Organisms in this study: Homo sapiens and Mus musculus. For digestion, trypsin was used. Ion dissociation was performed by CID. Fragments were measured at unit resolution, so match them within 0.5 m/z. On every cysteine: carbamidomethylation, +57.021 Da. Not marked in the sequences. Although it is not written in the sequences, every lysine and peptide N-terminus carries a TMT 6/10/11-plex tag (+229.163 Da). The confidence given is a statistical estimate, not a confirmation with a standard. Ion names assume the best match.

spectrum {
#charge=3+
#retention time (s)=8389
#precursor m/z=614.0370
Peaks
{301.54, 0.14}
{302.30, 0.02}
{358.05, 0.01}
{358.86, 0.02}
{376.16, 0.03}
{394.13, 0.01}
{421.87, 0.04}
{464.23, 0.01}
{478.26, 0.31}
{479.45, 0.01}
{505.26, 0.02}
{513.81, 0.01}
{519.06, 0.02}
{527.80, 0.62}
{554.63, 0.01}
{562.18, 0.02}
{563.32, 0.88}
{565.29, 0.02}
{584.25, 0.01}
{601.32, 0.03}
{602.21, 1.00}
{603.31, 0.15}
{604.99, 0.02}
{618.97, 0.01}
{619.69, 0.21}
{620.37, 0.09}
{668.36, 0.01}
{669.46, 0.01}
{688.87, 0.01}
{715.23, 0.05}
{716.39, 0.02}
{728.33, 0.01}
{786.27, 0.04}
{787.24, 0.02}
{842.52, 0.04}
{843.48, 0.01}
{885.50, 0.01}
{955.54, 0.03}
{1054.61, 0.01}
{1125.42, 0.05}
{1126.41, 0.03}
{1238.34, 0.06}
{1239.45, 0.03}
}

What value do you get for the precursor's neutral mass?
1839.089 Da; that is (m/z − 1.00728) times 3.

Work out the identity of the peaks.
376.16 -> y1 +K | 505.26 -> y2 +E | 602.21 -> y3 +P | 301.54 -> y3^2 | 715.23 -> y4 +I | 786.27 -> y5 +A | 842.52 -> b5 | 955.54 -> b6 +L | 478.26 -> b6^2 | 527.80 -> b7^2 +V | 1125.42 -> b8 +A | 563.32 -> b8^2 | 619.69 -> b9^2 +I | 603.31 -> y3 isotope | 716.39 -> y4 isotope | 787.24 -> y5 isotope | 843.48 -> b5 isotope | 1126.41 -> b8 isotope

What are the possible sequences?
QELQNLVAIPEK
Probability correct: 0.99
Could also be: n/a

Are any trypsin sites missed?
No site was missed.

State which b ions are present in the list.
b5, b6, b7, b8 and b9.